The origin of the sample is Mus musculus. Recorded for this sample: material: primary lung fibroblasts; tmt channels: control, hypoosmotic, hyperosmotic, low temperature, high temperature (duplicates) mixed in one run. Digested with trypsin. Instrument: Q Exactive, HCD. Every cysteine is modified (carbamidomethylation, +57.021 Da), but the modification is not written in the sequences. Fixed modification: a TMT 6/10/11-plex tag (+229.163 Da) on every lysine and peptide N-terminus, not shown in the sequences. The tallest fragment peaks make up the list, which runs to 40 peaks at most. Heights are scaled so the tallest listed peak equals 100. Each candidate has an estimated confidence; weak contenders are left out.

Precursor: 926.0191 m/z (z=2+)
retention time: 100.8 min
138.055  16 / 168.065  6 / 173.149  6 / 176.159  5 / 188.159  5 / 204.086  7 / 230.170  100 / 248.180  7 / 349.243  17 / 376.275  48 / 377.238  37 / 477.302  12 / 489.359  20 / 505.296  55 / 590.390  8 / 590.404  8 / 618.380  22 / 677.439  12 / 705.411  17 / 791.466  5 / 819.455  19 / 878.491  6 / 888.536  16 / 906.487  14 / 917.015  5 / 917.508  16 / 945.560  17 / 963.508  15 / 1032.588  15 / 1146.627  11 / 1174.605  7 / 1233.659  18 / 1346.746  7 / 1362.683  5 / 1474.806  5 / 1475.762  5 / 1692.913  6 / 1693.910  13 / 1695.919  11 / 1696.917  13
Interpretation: FQLSNSGPNSTLK
Confidence in the match: secure, 99%
Alternatives: none
Share of listed intensity explained: 84% | Cleavages seen: 11 of 12 | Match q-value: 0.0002 | Protein match: Extended synaptotagmin-2 (Esyt2, Q3TZZ7) | Residues: 559-571 | Species: Mus musculus | Residues whose order the peaks leave open: P8-N9
What each peak is: cleaved tag = 230.170; a1 = 349.243; y1 = 376.275; b1 = 377.238; a2 = 477.302; y2 = 489.359; b2 = 505.296; a3 = 590.390; y3 = 590.404; b3 = 618.380; y4 = 677.439; b4 = 705.411; b5 = 819.455; a6 = 878.491; y6 = 888.536; b6 = 906.487; p-18^2+ = 917.015; p-17^2+ = 917.508; y7 = 945.560; b7 = 963.508; y8 = 1032.588; y9 = 1146.627; b9 = 1174.605; y10 = 1233.659; y11 = 1346.746; b11 = 1362.683; y12 = 1474.806; b12 = 1475.762